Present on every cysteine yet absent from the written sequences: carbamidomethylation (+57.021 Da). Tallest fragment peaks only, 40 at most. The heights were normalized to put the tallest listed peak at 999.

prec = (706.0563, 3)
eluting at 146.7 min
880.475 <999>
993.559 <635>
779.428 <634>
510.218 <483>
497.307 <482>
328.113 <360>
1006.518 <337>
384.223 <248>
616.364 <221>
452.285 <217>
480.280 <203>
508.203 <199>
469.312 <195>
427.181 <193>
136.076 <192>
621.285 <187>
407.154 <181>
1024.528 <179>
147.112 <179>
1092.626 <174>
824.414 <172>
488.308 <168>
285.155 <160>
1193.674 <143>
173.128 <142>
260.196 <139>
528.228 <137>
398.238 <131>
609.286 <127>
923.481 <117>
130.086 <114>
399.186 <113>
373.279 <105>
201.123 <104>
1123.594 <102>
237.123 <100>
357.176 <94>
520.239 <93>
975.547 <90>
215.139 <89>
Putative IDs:
#1 LGLNVPDDVTVLTYQDIIK, 99%
Mods: none; Formula: C96H158N22O31; Theoretical neutral mass: 2115.1463 Da; Precursor mass error: +0.3 ppm; Matched intensity: 86%; Bonds covered: 13 of 18; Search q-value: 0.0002; Protein match: DNA-directed RNA polymerase subunit beta (rpoB, B9L7J6); Location: 420-438; Precursor neutral mass: 2115.147 Da; Order not shown by the fragments: L1-N4, P6-D8
Annotated peaks:
mz,ion
130.086,y1-NH3
136.076,Y immonium
147.112,y1
173.128,internal VT-CO
201.123,internal VT
215.139,internal LT
260.196,y2
285.155,internal GLN
328.113,internal PDD
357.176,internal QDI
373.279,y3
384.223,internal GLNV
398.238,b4
407.154,internal YQD
427.181,internal VPDD
469.312,a5
480.280,b5-NH3
488.308,y4
497.307,b5
508.203,internal TYQD
520.239,internal YQDI
528.228,internal PDDVT
616.364,y5
779.428,y6
824.414,b8
880.475,y7
923.481,b9
975.547,y8-H2O
993.559,y8
1006.518,b10-H2O
1024.528,b10
1092.626,y9
1123.594,b11
1193.674,y10

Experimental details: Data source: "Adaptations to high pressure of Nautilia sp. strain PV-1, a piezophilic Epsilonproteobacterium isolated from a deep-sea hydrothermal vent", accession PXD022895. This one is from Nautilia sp. PV-1. The sample: strain: PV-1; material: cells; genome: NZ_CP026530. Digest: trypsin. Instrument of acquisition: Q Exactive HF.